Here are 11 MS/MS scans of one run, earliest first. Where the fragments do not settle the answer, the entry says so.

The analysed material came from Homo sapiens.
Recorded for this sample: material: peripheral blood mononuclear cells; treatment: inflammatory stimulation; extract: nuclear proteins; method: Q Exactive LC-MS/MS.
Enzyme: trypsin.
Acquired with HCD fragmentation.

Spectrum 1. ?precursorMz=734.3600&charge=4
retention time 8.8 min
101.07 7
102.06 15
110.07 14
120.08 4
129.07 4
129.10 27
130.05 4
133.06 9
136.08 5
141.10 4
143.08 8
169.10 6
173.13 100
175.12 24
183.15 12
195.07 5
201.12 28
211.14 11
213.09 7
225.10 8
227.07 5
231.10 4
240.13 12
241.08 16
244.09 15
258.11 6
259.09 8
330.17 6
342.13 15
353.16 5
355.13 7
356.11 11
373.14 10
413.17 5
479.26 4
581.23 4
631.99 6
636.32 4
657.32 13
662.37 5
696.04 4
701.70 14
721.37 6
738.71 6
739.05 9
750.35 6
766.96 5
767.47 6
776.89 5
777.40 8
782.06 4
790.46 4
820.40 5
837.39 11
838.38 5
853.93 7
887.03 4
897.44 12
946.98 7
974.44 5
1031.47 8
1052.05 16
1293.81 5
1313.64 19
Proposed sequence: SLEEDQEPIVSHQKPGKGHSNAFQDR isolated at M+1
Match confidence: probable
Elemental formula: C124H193N39O44
Intensity explained: 67%
Neutral mass: 2933.411 Da (M+1 peak)
Peak identities:
101.07 7 [imm Q]
102.06 15 [imm E]
110.07 14 [imm H]
120.08 4 [imm F]
129.07 4 [?]
129.10 27 [?]
130.05 4 [?]
133.06 9 [?]
136.08 5 [?]
141.10 4 [?]
143.08 8 [?]
169.10 6 [?]
173.13 100 [a2]
175.12 24 [y1]
183.15 12 [internal PI-CO]
195.07 5 [?]
201.12 28 [b2]
211.14 11 [internal PI]
213.09 7 [?]
225.10 8 [internal SH]
227.07 5 [?]
231.10 4 [internal EE-CO]
240.13 12 [?]
241.08 16 [internal EE-H2O]
244.09 15 [internal DQ]
258.11 6 [internal QE]
259.09 8 [internal EE]
330.17 6 [b3]
342.13 15 [?]
353.16 5 [internal SHQ]
355.13 7 [internal EDQ-H2O]
356.11 11 [?]
373.14 10 [internal EDQ]
413.17 5 [?]
479.26 4 [?]
581.23 4 [?]
631.99 6 [?]
636.32 4 [?]
657.32 13 [y12++]
662.37 5 [?]
696.04 4 [?]
701.70 14 [y19+++]
721.37 6 [y13++]
738.71 6 [?]
739.05 9 [?]
750.35 6 [y6]
766.96 5 [?]
767.47 6 [?]
776.89 5 [y14-NH3++]
777.40 8 [?]
782.06 4 [?]
790.46 4 [?]
820.40 5 [?]
837.39 11 [y7]
838.38 5 [?]
853.93 7 [y15++]
887.03 4 [?]
897.44 12 [y16++]
946.98 7 [y17++]
974.44 5 [y8]
1031.47 8 [y9]
1052.05 16 [y19++]
1293.81 5 [?]
1313.64 19 [y12]

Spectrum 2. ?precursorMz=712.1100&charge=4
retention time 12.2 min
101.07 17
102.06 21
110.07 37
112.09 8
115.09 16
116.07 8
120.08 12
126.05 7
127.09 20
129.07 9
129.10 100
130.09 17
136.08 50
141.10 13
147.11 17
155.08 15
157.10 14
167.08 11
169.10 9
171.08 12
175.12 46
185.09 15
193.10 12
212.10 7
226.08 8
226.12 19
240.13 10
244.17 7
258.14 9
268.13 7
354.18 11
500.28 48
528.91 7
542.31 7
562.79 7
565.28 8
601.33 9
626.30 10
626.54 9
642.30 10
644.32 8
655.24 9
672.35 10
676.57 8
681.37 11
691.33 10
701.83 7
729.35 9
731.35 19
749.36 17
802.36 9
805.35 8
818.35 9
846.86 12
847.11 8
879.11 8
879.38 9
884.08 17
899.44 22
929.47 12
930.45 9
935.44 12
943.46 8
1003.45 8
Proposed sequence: KEVDATSPAPSTSSTVKTEGAEATPGAQK
Match confidence: probable
Elemental formula: C118H197N33O48
Intensity explained: 33%
Neutral mass: 2844.411 Da
Peak identities:
101.07 17 [imm Q]
102.06 21 [imm E]
110.07 37 [?]
112.09 8 [?]
115.09 16 [?]
116.07 8 [?]
120.08 12 [?]
126.05 7 [?]
127.09 20 [?]
129.07 9 [?]
129.10 100 [y1-H2O]
130.09 17 [y1-NH3]
136.08 50 [?]
141.10 13 [?]
147.11 17 [y1]
155.08 15 [?]
157.10 14 [?]
167.08 11 [?]
169.10 9 [?]
171.08 12 [?]
175.12 46 [?]
185.09 15 [?]
193.10 12 [?]
212.10 7 [?]
226.08 8 [?]
226.12 19 [?]
240.13 10 [b2-H2O]
244.17 7 [?]
258.14 9 [b2]
268.13 7 [?]
354.18 11 [?]
500.28 48 [y5]
528.91 7 [?]
542.31 7 [?]
562.79 7 [?]
565.28 8 [?]
601.33 9 [y6]
626.30 10 [?]
626.54 9 [?]
642.30 10 [?]
644.32 8 [b6]
655.24 9 [?]
672.35 10 [?]
676.57 8 [?]
681.37 11 [?]
691.33 10 [?]
701.83 7 [?]
729.35 9 [?]
731.35 19 [b7]
749.36 17 [?]
802.36 9 [?]
805.35 8 [?]
818.35 9 [?]
846.86 12 [?]
847.11 8 [?]
879.11 8 [?]
879.38 9 [?]
884.08 17 [?]
899.44 22 [b9]
929.47 12 [y10]
930.45 9 [?]
935.44 12 [?]
943.46 8 [?]
1003.45 8 [?]

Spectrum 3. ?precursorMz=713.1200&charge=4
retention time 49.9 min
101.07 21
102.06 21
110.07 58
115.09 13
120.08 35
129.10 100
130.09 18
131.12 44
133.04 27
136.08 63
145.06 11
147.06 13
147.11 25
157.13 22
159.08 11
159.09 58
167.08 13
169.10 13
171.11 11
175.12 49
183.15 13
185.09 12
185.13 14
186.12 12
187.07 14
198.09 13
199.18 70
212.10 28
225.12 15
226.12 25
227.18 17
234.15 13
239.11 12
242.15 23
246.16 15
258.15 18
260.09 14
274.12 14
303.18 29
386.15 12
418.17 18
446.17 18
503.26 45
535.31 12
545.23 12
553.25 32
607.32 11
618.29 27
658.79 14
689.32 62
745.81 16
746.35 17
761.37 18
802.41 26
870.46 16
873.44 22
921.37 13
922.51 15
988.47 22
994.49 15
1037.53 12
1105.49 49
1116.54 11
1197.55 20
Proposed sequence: LQGEIAHVKKQC(+57.02)KNVQDAIADAEQR
Match confidence: probable
Elemental formula: C119H201N39O40S
Intensity explained: 31%
Neutral mass: 2848.451 Da
Peak identities:
101.07 21 [imm Q]
102.06 21 [imm E]
110.07 58 [imm H]
115.09 13 [?]
120.08 35 [?]
129.10 100 [?]
130.09 18 [?]
131.12 44 [?]
133.04 27 [imm C(cam)]
136.08 63 [?]
145.06 11 [?]
147.06 13 [?]
147.11 25 [?]
157.13 22 [?]
159.08 11 [?]
159.09 58 [?]
167.08 13 [?]
169.10 13 [?]
171.11 11 [?]
175.12 49 [y1]
183.15 13 [?]
185.09 12 [?]
185.13 14 [?]
186.12 12 [?]
187.07 14 [?]
198.09 13 [?]
199.18 70 [?]
212.10 28 [?]
225.12 15 [b2-NH3]
226.12 25 [?]
227.18 17 [?]
234.15 13 [?]
239.11 12 [?]
242.15 23 [b2]
246.16 15 [?]
258.15 18 [?]
260.09 14 [?]
274.12 14 [?]
303.18 29 [y2]
386.15 12 [?]
418.17 18 [?]
446.17 18 [?]
503.26 45 [y4]
535.31 12 [?]
545.23 12 [?]
553.25 32 [?]
607.32 11 [?]
618.29 27 [y5]
658.79 14 [?]
689.32 62 [y6]
745.81 16 [?]
746.35 17 [?]
761.37 18 [?]
802.41 26 [y7]
870.46 16 [?]
873.44 22 [y8]
921.37 13 [?]
922.51 15 [b16-H2O++]
988.47 22 [y9]
994.49 15 [?]
1037.53 12 [?]
1105.49 49 [?]
1116.54 11 [y10]
1197.55 20 [?]

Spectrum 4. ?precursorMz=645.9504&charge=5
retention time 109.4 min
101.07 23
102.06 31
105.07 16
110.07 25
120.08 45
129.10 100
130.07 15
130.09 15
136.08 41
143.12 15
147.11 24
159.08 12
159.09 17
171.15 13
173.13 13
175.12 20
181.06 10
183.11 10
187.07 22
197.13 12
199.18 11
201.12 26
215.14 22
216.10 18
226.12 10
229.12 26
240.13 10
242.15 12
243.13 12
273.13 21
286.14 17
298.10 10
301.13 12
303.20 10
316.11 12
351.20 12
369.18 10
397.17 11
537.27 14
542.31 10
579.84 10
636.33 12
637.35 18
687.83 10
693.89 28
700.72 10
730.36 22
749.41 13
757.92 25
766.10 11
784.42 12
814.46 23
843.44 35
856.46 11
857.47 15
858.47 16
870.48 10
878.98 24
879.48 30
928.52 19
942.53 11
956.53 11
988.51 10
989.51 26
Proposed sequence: IKEETEIIEGEVVEIQIDRPATGTGSKVGK
Match confidence: probable
Elemental formula: C139H237N37O50
Intensity explained: 43%
Neutral mass: 3224.716 Da
Peak identities:
101.07 23 [imm Q]
102.06 31 [imm E]
105.07 16 [?]
110.07 25 [?]
120.08 45 [?]
129.10 100 [y1-H2O]
130.07 15 [?]
130.09 15 [y1-NH3]
136.08 41 [?]
143.12 15 [?]
147.11 24 [y1]
159.08 12 [?]
159.09 17 [?]
171.15 13 [?]
173.13 13 [?]
175.12 20 [?]
181.06 10 [?]
183.11 10 [?]
187.07 22 [?]
197.13 12 [?]
199.18 11 [?]
201.12 26 [?]
215.14 22 [?]
216.10 18 [internal GTG]
226.12 10 [?]
229.12 26 [?]
240.13 10 [?]
242.15 12 [?]
243.13 12 [?]
273.13 21 [?]
286.14 17 [internal GEV]
298.10 10 [internal EGE-H2O]
301.13 12 [?]
303.20 10 [y3]
316.11 12 [internal EGE]
351.20 12 [?]
369.18 10 [?]
397.17 11 [?]
537.27 14 [?]
542.31 10 [?]
579.84 10 [y12++]
636.33 12 [?]
637.35 18 [y13++]
687.83 10 [?]
693.89 28 [y14++]
700.72 10 [?]
730.36 22 [b6]
749.41 13 [?]
757.92 25 [y15++]
766.10 11 [?]
784.42 12 [?]
814.46 23 [y16++]
843.44 35 [b7]
856.46 11 [?]
857.47 15 [?]
858.47 16 [?]
870.48 10 [?]
878.98 24 [y17++]
879.48 30 [y17++ isotope]
928.52 19 [y18++]
942.53 11 [?]
956.53 11 [b8]
988.51 10 [?]
989.51 26 [?]

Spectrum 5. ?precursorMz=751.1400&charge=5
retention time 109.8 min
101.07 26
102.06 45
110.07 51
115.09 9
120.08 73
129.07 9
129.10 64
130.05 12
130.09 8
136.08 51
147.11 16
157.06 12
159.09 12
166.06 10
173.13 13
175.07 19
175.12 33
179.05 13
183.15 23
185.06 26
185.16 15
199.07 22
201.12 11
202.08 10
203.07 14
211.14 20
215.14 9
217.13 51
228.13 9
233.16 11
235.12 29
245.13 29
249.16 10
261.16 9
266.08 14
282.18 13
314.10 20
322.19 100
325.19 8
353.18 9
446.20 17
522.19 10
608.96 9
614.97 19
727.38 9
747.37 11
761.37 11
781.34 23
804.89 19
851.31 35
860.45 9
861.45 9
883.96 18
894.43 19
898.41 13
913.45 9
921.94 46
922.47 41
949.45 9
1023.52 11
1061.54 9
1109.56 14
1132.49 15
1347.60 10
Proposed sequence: DSEPFSNPLAPDGHDVDDPHSFHQSKLTNEDFR isolated at M+1
Match confidence: probable
Elemental formula: C162H232N46O58
Intensity explained: 46%
Neutral mass: 3750.664 Da (M+1 peak)
Peak identities:
101.07 26 [imm Q]
102.06 45 [imm E]
110.07 51 [imm H]
115.09 9 [?]
120.08 73 [imm F]
129.07 9 [?]
129.10 64 [?]
130.05 12 [?]
130.09 8 [?]
136.08 51 [?]
147.11 16 [?]
157.06 12 [?]
159.09 12 [?]
166.06 10 [?]
173.13 13 [?]
175.07 19 [a2]
175.12 33 [y1]
179.05 13 [?]
183.15 23 [?]
185.06 26 [b2-H2O]
185.16 15 [?]
199.07 22 [?]
201.12 11 [?]
202.08 10 [?]
203.07 14 [b2]
211.14 20 [?]
215.14 9 [?]
217.13 51 [?]
228.13 9 [?]
233.16 11 [?]
235.12 29 [?]
245.13 29 [?]
249.16 10 [?]
261.16 9 [?]
266.08 14 [?]
282.18 13 [internal PLA]
314.10 20 [b3-H2O]
322.19 100 [y2]
325.19 8 [internal NPL]
353.18 9 [?]
446.20 17 [internal PFSN]
522.19 10 [?]
608.96 9 [?]
614.97 19 [y15+++]
727.38 9 [?]
747.37 11 [?]
761.37 11 [y12++]
781.34 23 [y6]
804.89 19 [y13++]
851.31 35 [?]
860.45 9 [?]
861.45 9 [?]
883.96 18 [?]
894.43 19 [y7]
898.41 13 [y23+++]
913.45 9 [?]
921.94 46 [y15++]
922.47 41 [?]
949.45 9 [?]
1023.52 11 [?]
1061.54 9 [?]
1109.56 14 [y9]
1132.49 15 [?]
1347.60 10 [?]

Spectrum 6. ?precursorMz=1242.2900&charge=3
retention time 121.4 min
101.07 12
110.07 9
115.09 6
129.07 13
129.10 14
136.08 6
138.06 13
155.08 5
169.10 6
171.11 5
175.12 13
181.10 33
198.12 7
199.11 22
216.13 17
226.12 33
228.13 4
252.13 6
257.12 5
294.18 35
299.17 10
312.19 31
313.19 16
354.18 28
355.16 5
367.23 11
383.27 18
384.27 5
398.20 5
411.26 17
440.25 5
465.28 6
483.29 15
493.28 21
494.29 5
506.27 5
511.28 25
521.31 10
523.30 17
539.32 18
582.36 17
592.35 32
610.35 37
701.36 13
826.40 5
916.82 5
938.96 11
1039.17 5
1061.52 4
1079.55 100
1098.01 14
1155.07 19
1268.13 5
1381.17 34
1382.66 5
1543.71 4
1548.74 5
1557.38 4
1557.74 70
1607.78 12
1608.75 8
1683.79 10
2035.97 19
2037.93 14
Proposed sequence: GAAPTLVPQQPEQVLSSGSPAASEARDPGVSESPPPGR isolated at M+1
Match confidence: probable
Elemental formula: C158H255N47O57
Intensity explained: 71%
Neutral mass: 3723.848 Da (M+1 peak)
Peak identities:
101.07 12 [a2]
110.07 9 [?]
115.09 6 [?]
129.07 13 [b2]
129.10 14 [?]
136.08 6 [?]
138.06 13 [?]
155.08 5 [internal PG]
169.10 6 [internal AP]
171.11 5 [internal PT-CO]
175.12 13 [y1]
181.10 33 [internal PT-H2O]
198.12 7 [internal PQ-CO]
199.11 22 [internal PT]
216.13 17 [?]
226.12 33 [internal PQ]
228.13 4 [internal QV]
252.13 6 [internal PPG]
257.12 5 [internal QQ]
294.18 35 [internal PTL-H2O]
299.17 10 [?]
312.19 31 [internal PTL]
313.19 16 [?]
354.18 28 [internal PQQ]
355.16 5 [internal QPE]
367.23 11 [?]
383.27 18 [?]
384.27 5 [?]
398.20 5 [b5]
411.26 17 [internal PTLV]
440.25 5 [?]
465.28 6 [?]
483.29 15 [a6]
493.28 21 [b6-H2O]
494.29 5 [?]
506.27 5 [y5-NH3]
511.28 25 [b6]
521.31 10 [?]
523.30 17 [y5]
539.32 18 [?]
582.36 17 [a7]
592.35 32 [b7-H2O]
610.35 37 [b7]
701.36 13 [?]
826.40 5 [y8]
916.82 5 [?]
938.96 11 [y19++]
1039.17 5 [?]
1061.52 4 [y11-H2O]
1079.55 100 [y11]
1098.01 14 [y23++]
1155.07 19 [?]
1268.13 5 [y26++]
1381.17 34 [y28++]
1382.66 5 [?]
1543.71 4 [?]
1548.74 5 [b32-H2O++]
1557.38 4 [?]
1557.74 70 [b32++]
1607.78 12 [?]
1608.75 8 [?]
1683.79 10 [?]
2035.97 19 [?]
2037.93 14 [?]

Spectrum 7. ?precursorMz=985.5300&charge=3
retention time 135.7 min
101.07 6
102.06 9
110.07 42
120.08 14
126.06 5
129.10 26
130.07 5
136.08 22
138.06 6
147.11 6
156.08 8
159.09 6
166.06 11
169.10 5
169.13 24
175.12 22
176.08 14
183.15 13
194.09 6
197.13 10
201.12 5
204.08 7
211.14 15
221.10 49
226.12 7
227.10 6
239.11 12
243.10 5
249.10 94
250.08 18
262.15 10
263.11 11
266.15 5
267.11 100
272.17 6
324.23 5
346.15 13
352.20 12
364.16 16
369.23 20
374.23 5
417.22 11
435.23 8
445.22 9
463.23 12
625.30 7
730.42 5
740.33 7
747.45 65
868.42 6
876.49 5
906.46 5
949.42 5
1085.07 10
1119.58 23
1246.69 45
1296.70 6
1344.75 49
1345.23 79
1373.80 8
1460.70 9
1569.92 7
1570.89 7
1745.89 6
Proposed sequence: EHPVPLLPIRQTLPEDNEEPPALPPR
Match confidence: probable
Elemental formula: C133H212N36O40
Intensity explained: 63%
Neutral mass: 2953.568 Da
Peak identities:
101.07 6 [imm Q]
102.06 9 [a1]
110.07 42 [imm H]
120.08 14 [?]
126.06 5 [?]
129.10 26 [?]
130.07 5 [?]
136.08 22 [?]
138.06 6 [?]
147.11 6 [?]
156.08 8 [?]
159.09 6 [?]
166.06 11 [?]
169.10 5 [internal PA]
169.13 24 [internal PV-CO]
175.12 22 [y1]
176.08 14 [?]
183.15 13 [internal PL-CO]
194.09 6 [?]
197.13 10 [internal PV]
201.12 5 [?]
204.08 7 [?]
211.14 15 [internal PL]
221.10 49 [?]
226.12 7 [?]
227.10 6 [internal PE]
239.11 12 [a2]
243.10 5 [?]
249.10 94 [b2-H2O]
250.08 18 [?]
262.15 10 [?]
263.11 11 [?]
266.15 5 [internal PPA]
267.11 100 [b2]
272.17 6 [y2]
324.23 5 [internal PLL]
346.15 13 [b3-H2O]
352.20 12 [y3-NH3]
364.16 16 [b3]
369.23 20 [y3]
374.23 5 [y7++]
417.22 11 [?]
435.23 8 [a4]
445.22 9 [b4-H2O]
463.23 12 [b4]
625.30 7 [?]
730.42 5 [y7-NH3]
740.33 7 [?]
747.45 65 [y7]
868.42 6 [?]
876.49 5 [y8]
906.46 5 [?]
949.42 5 [?]
1085.07 10 [y19++]
1119.58 23 [y10]
1246.69 45 [y22++]
1296.70 6 [?]
1344.75 49 [y24++]
1345.23 79 [?]
1373.80 8 [?]
1460.70 9 [y13]
1569.92 7 [?]
1570.89 7 [?]
1745.89 6 [?]

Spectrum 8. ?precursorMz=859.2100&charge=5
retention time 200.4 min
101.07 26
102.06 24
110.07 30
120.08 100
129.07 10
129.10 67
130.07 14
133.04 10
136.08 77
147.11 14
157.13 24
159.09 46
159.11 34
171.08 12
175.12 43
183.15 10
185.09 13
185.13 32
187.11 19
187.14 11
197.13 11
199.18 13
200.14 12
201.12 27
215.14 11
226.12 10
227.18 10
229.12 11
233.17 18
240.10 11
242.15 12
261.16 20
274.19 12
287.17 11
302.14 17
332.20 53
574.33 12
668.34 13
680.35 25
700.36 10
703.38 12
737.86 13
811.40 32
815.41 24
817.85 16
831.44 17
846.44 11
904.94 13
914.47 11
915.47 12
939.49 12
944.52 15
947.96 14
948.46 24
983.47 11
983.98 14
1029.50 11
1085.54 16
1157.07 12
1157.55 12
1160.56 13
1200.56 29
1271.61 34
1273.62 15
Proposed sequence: SVDLGEDNVTEQTN(+0.98)HIIIPSYASWFDYNC(+57.02)IHVIERR
Match confidence: unlikely
Close rivals: SVDLGEDN(+0.98)VTEQTNHIIIPSYASWFDYNC(+57.02)IHVIERR (unlikely); SVDLGEDNVTEQ(+0.98)TNHIIIPSYASWFDYNC(+57.02)IHVIERR (unlikely); SVDLGEDNVTEQTNHIIIPSYASWFDYNC(+57.02)IHVIERR isolated at M+1 (unlikely)
Neutral mass: 4291.014 Da
Peak identities under the best match:
101.07 26 [imm Q]
102.06 24 [imm E]
110.07 30 [imm H]
120.08 100 [imm F]
129.07 10 [?]
129.10 67 [?]
130.07 14 [?]
133.04 10 [imm C(cam)]
136.08 77 [imm Y]
147.11 14 [?]
157.13 24 [?]
159.09 46 [imm W]
159.11 34 [a2]
171.08 12 [?]
175.12 43 [y1]
183.15 10 [?]
185.09 13 [?]
185.13 32 [?]
187.11 19 [b2]
187.14 11 [?]
197.13 11 [?]
199.18 13 [?]
200.14 12 [?]
201.12 27 [?]
215.14 11 [?]
226.12 10 [?]
227.18 10 [?]
229.12 11 [?]
233.17 18 [?]
240.10 11 [?]
242.15 12 [?]
261.16 20 [?]
274.19 12 [?]
287.17 11 [y4++]
302.14 17 [b3]
332.20 53 [?]
574.33 12 [?]
668.34 13 [?]
680.35 25 [y10++]
700.36 10 [?]
703.38 12 [?]
737.86 13 [y11++]
811.40 32 [y12++]
815.41 24 [?]
817.85 16 [?]
831.44 17 [?]
846.44 11 [?]
904.94 13 [?]
914.47 11 [?]
915.47 12 [?]
939.49 12 [?]
944.52 15 [?]
947.96 14 [y14++]
948.46 24 [y14++ isotope]
983.47 11 [y15++]
983.98 14 [?]
1029.50 11 [?]
1085.54 16 [?]
1157.07 12 [y18++]
1157.55 12 [?]
1160.56 13 [?]
1200.56 29 [?]
1271.61 34 [?]
1273.62 15 [?]

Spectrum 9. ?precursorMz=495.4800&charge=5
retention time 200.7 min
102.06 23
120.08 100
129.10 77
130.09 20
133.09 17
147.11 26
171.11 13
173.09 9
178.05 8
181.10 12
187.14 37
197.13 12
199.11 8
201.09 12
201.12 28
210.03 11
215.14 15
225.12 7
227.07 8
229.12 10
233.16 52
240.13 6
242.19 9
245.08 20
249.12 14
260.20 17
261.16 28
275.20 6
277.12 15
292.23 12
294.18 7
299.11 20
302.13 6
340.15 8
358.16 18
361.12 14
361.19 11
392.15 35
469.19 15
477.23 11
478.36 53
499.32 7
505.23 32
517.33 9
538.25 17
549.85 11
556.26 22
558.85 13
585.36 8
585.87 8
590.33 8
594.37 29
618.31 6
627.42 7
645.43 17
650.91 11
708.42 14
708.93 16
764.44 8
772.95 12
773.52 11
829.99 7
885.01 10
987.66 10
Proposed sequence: IFEDIPTLEDLAETLKKEKLK
Match confidence: confident
Elemental formula: C113H189N25O36
Intensity explained: 79%
Neutral mass: 2472.364 Da
Peak identities:
102.06 23 [imm E]
120.08 100 [imm F]
129.10 77 [y1-H2O]
130.09 20 [y1-NH3]
133.09 17 [?]
147.11 26 [y1]
171.11 13 [internal PT-CO]
173.09 9 [internal AE-CO]
178.05 8 [?]
181.10 12 [internal PT-H2O]
187.14 37 [internal TL-CO]
197.13 12 [internal TL-H2O]
199.11 8 [internal PT]
201.09 12 [internal AE]
201.12 28 [internal DI-CO]
210.03 11 [?]
215.14 15 [internal TL]
225.12 7 [?]
227.07 8 [internal ED-H2O]
229.12 10 [internal DI]
233.16 52 [a2]
240.13 6 [?]
242.19 9 [y2-H2O]
245.08 20 [internal ED]
249.12 14 [internal FE-CO]
260.20 17 [y2]
261.16 28 [b2]
275.20 6 [?]
277.12 15 [internal FE]
292.23 12 [?]
294.18 7 [?]
299.11 20 [?]
302.13 6 [internal AET]
340.15 8 [internal EDI-H2O]
358.16 18 [internal EDI]
361.12 14 [?]
361.19 11 [?]
392.15 35 [internal FED]
469.19 15 [?]
477.23 11 [a4]
478.36 53 [?]
499.32 7 [y4-H2O]
505.23 32 [b4]
517.33 9 [y4]
538.25 17 [?]
549.85 11 [y9-H2O++]
556.26 22 [internal PTLED]
558.85 13 [y9++]
585.36 8 [y10-H2O++]
585.87 8 [y10-H2O++ isotope]
590.33 8 [?]
594.37 29 [y10++]
618.31 6 [b5]
627.42 7 [y5-H2O]
645.43 17 [y5]
650.91 11 [y11++]
708.42 14 [y12++]
708.93 16 [y12++ isotope]
764.44 8 [?]
772.95 12 [y13++]
773.52 11 [y6]
829.99 7 [?]
885.01 10 [?]
987.66 10 [y8]

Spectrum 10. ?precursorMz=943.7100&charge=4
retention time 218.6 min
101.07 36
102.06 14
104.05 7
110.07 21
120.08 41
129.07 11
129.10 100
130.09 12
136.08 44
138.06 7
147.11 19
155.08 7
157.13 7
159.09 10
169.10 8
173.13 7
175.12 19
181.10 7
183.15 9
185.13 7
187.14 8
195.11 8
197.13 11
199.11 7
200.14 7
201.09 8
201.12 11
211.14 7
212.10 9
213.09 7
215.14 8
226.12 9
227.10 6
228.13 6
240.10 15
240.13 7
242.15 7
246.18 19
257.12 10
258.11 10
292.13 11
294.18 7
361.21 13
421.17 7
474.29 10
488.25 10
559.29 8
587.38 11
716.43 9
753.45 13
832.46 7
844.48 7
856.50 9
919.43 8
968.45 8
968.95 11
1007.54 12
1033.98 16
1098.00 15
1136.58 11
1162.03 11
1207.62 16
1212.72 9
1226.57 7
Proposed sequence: KMLDAKEQEMTEMRDVMQQQLAEYQELLDVK isolated at M+1
Match confidence: probable
Elemental formula: C159H264N42O55S4
Intensity explained: 52%
Neutral mass: 3770.811 Da (M+1 peak)
Peak identities:
101.07 36 [imm Q]
102.06 14 [imm E]
104.05 7 [imm M]
110.07 21 [?]
120.08 41 [?]
129.07 11 [?]
129.10 100 [y1-H2O]
130.09 12 [y1-NH3]
136.08 44 [imm Y]
138.06 7 [?]
147.11 19 [y1]
155.08 7 [?]
157.13 7 [?]
159.09 10 [?]
169.10 8 [?]
173.13 7 [?]
175.12 19 [?]
181.10 7 [?]
183.15 9 [?]
185.13 7 [?]
187.14 8 [?]
195.11 8 [?]
197.13 11 [?]
199.11 7 [?]
200.14 7 [?]
201.09 8 [?]
201.12 11 [?]
211.14 7 [?]
212.10 9 [?]
213.09 7 [?]
215.14 8 [?]
226.12 9 [?]
227.10 6 [?]
228.13 6 [?]
240.10 15 [?]
240.13 7 [?]
242.15 7 [?]
246.18 19 [y2]
257.12 10 [?]
258.11 10 [?]
292.13 11 [?]
294.18 7 [?]
361.21 13 [y3]
421.17 7 [internal EYQ]
474.29 10 [y4]
488.25 10 [b4]
559.29 8 [b5]
587.38 11 [y5]
716.43 9 [y6]
753.45 13 [?]
832.46 7 [?]
844.48 7 [y7]
856.50 9 [?]
919.43 8 [?]
968.45 8 [b16++]
968.95 11 [b16++ isotope]
1007.54 12 [y8]
1033.98 16 [b17++]
1098.00 15 [b18++]
1136.58 11 [y9]
1162.03 11 [b19++]
1207.62 16 [y10]
1212.72 9 [?]
1226.57 7 [?]

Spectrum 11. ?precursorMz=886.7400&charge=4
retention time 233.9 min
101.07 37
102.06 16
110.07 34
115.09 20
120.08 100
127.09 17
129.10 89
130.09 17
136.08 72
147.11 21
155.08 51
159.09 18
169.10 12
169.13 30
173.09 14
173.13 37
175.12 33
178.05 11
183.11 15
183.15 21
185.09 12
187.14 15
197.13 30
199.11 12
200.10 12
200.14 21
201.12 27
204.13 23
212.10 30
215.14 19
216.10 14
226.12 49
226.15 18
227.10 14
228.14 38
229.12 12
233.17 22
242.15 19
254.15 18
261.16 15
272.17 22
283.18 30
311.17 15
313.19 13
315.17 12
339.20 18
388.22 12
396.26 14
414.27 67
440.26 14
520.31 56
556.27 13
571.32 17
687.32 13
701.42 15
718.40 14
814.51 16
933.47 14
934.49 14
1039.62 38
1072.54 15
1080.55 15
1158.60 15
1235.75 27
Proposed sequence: ATSGPAAMASQVLTQSAQLALGPGVPVPQLTSVPLGK isolated at M+1
Match confidence: probable
Elemental formula: C156H264N42O49S
Intensity explained: 43%
Neutral mass: 3542.931 Da (M+1 peak)
Peak identities:
101.07 37 [imm Q]
102.06 16 [?]
110.07 34 [?]
115.09 20 [?]
120.08 100 [?]
127.09 17 [?]
129.10 89 [y1-H2O]
130.09 17 [y1-NH3]
136.08 72 [?]
147.11 21 [y1]
155.08 51 [b2-H2O]
159.09 18 [?]
169.10 12 [?]
169.13 30 [?]
173.09 14 [b2]
173.13 37 [?]
175.12 33 [?]
178.05 11 [?]
183.11 15 [?]
183.15 21 [?]
185.09 12 [?]
187.14 15 [?]
197.13 30 [?]
199.11 12 [?]
200.10 12 [?]
200.14 21 [?]
201.12 27 [?]
204.13 23 [y2]
212.10 30 [internal GPG]
215.14 19 [?]
216.10 14 [?]
226.12 49 [internal GPA]
226.15 18 [?]
227.10 14 [?]
228.14 38 [?]
229.12 12 [?]
233.17 22 [?]
242.15 19 [internal ALG]
254.15 18 [internal PGV]
261.16 15 [?]
272.17 22 [?]
283.18 30 [?]
311.17 15 [internal GPGV]
313.19 13 [internal AQL]
315.17 12 [internal SQV]
339.20 18 [internal PQL]
388.22 12 [?]
396.26 14 [y4-H2O]
414.27 67 [y4]
440.26 14 [?]
520.31 56 [y10++]
556.27 13 [b7]
571.32 17 [?]
687.32 13 [b8]
701.42 15 [y7]
718.40 14 [?]
814.51 16 [y8]
933.47 14 [?]
934.49 14 [?]
1039.62 38 [y10]
1072.54 15 [?]
1080.55 15 [?]
1158.60 15 [?]
1235.75 27 [y12]